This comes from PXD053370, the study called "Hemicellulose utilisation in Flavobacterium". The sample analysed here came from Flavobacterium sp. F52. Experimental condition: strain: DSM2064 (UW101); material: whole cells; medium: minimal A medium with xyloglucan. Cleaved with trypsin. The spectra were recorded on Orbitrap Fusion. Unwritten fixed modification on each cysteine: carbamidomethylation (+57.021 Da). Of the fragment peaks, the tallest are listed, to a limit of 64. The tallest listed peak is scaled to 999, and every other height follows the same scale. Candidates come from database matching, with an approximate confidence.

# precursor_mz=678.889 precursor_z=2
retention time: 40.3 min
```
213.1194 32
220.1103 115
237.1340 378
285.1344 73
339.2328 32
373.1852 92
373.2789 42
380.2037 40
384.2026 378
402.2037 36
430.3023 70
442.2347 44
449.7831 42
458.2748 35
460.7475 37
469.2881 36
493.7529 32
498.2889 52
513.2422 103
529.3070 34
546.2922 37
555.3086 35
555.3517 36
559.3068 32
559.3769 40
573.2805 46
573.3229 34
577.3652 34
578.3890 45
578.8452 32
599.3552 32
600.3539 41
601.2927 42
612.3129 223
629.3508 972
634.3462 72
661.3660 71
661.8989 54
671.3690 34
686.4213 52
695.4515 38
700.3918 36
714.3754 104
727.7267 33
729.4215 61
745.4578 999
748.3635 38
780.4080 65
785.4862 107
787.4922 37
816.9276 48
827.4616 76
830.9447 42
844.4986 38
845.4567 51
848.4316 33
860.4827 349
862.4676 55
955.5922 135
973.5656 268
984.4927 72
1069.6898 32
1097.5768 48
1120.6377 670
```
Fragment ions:
m/z 373.2789: y3 +LLK
m/z 430.3023: y4 +G
m/z 577.3652: y5 +F
m/z 745.4578: y7 +PA
m/z 860.4827: y8 +D
m/z 973.5656: y9 +I
m/z 1120.6377: y10 +F
m/z 629.3508: y11 2+ +H
m/z 237.1340: b2 +VH
m/z 384.2026: b3 +F
m/z 612.3129: b5 +ID
m/z 780.4080: b7 +PA
m/z 984.4927: b9 +FG
m/z 1097.5768: b10 +L
m/z 285.1344: internal HF
m/z 373.1852: internal PAFG
m/z 513.2422: internal HFID
m/z 599.3552: internal PAFGLL
Best candidate: VHFIDPAFGLLK
Chance of being right: 99%
Other possibilities: none close
PTMs: none
Elemental formula: C67H101N15O15
Calculated mass: 1355.7602 Da
Share of listed intensity explained: 69%
Bonds covered: 9 of 11
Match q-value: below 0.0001